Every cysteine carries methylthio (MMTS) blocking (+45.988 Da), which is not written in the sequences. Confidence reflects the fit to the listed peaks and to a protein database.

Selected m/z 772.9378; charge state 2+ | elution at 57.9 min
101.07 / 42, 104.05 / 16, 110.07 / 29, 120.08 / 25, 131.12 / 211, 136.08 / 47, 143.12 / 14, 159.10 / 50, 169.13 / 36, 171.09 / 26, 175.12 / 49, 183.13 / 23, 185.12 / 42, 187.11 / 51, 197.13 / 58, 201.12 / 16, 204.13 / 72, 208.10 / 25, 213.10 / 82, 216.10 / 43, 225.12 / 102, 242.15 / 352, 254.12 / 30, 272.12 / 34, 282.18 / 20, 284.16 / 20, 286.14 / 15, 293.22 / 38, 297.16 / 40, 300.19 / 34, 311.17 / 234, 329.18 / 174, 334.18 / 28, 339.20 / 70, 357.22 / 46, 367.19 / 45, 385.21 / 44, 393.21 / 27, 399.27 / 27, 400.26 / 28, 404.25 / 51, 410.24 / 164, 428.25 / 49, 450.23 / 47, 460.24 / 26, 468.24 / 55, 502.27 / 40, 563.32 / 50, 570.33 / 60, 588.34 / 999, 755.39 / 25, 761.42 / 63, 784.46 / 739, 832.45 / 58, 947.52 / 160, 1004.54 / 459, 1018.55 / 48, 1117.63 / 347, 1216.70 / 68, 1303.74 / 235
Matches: {"LQSVLGYPVPSSIGK": 0.99}
Molecular formula: C71H117N17O21
Calculated mass: 1543.8610 Da
Precursor error: +0.0 ppm
Bonds covered: 9 of 14
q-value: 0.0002
Source protein: Hydroxysteroid 11-beta-dehydrogenase 1-like protein (EOD39_20056, A0A444UWH4)
Measured neutral mass: 1543.861 Da
Order taken from the database: L1-Q2, P8-V9, P10-S11, S12-I13, G14-K15
Annotation: 204.13: y2+; 404.25: y4+; 588.34: y6+; 784.46: y8+; 947.52: y9+; 1004.54: y10+; 1117.63: y11+; 1216.70: y12+; 242.15: b2+; 329.18: b3+; 428.25: b4+; 761.42: b7+; 300.19: y3-NH3+; 570.33: y6-H2O+; 225.12: b2-NH3+; 311.17: b3-H2O+; 410.24: b4-H2O+; 400.26: a4+; 201.12: internal-SI; 216.10: internal-QS; 254.12: internal-PSS-H2O; 272.12: internal-PSS; 284.16: internal-VPS; 334.18: internal-LGY; 385.21: internal-PSSI; 468.24: internal-PVPSS; 101.07: immonium Q; 136.08: immonium Y

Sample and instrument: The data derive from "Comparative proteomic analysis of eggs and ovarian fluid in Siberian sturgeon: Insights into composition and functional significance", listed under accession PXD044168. The sample originates from Acipenser baerii. Comparative proteomic study of eggs and ovarian fluid collected from the same five hormonally stimulated Siberian sturgeon females in the spawning season. The aim was to characterise the protein composition of both materials and identify differentially abundant proteins and their functions. The proteins underwent trypsin digestion. These spectra were measured on Orbitrap Exploris 480.